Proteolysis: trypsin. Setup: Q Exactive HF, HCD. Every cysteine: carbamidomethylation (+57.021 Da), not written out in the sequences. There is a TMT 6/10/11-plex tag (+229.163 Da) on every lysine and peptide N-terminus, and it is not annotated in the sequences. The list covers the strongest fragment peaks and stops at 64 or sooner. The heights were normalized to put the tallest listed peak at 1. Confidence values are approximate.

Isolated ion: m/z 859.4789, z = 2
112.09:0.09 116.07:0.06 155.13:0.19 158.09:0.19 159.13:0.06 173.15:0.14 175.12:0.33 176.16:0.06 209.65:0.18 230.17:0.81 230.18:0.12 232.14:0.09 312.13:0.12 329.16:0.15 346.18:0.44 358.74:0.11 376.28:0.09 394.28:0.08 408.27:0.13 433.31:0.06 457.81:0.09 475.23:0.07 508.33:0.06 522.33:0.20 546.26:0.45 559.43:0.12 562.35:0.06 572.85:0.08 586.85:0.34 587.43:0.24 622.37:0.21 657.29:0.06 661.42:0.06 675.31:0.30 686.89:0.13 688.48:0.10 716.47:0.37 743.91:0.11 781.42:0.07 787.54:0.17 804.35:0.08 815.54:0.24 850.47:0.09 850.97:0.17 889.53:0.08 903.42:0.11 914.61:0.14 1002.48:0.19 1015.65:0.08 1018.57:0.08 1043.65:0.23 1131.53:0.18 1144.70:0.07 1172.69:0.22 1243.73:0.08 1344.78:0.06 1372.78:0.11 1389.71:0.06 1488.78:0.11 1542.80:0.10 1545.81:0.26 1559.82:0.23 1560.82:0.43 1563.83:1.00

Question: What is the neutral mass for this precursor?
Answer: 1716.943 Da, which is the difference m/z − 1.00728 multiplied by 2.

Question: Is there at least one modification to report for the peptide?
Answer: None.

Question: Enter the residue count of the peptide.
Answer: It has 11 residues.

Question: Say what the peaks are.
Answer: y1 (175.12), y2 (232.14), y3 (346.18), y4 (475.23), y5 (546.26), y6 (675.31), y7 (804.35), y8 (903.42), y9 (1002.48), y10 (1131.53), b1 (587.43), b2 (716.47), b3 (815.54), b4 (914.61), b5 (1043.65), b5^2 (522.33), b6 (1172.69), b6^2 (586.85), b7 (1243.73), b7^2 (622.37), b8 (1372.78), b8^2 (686.89), b9^2 (743.91), y1-17 (158.09), y3-17 (329.16), y6-18 (657.29), a1 (559.43), a2 (688.48), a3 (787.54), a5 (1015.65), a6 (1144.70), a8 (1344.78), precursor-18^2 (850.47), precursor-17^2 (850.97), Imm-R-17 (112.09), cleaved tag (230.17)

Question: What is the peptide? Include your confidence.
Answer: KEVVEEAENGR
Confidence: 99%

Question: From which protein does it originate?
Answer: Prothymosin alpha (PTMA, P06454), residues 21 to 31.